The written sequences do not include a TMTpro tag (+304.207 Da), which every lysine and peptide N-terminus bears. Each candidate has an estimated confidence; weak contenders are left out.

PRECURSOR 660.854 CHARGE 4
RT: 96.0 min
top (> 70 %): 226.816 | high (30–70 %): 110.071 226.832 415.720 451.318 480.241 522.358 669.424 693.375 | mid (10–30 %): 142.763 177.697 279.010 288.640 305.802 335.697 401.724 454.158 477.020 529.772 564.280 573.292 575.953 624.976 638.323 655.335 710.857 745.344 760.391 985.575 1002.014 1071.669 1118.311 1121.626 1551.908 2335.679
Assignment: TTGEHEVSFQVHSEVFAK [high]
Modified residues: only the fixed ones
Formula: C106[13C]14H184N26[15N]4O36
Intensity explained: 50%
Bond coverage: 11 of 17
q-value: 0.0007
Precursor neutral mass: 2639.387 Da
Residues whose order the peaks leave open: T1-E4, F9-Q10, H12-E14
Peak labels:
451.318,y1
522.358,y2
669.424,y3
1121.626,y7
693.375,b4
415.720,b5 2+
480.241,b6 2+
529.772,b7 2+
573.292,b8 2+
710.857,b10 2+
760.391,b11 2+
624.976,b14 3+
564.280,b8-H2O 2+
110.071,Imm-H

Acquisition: Protein cleavage by trypsin. Tandem mass spectra were obtained on Orbitrap Fusion Lumos.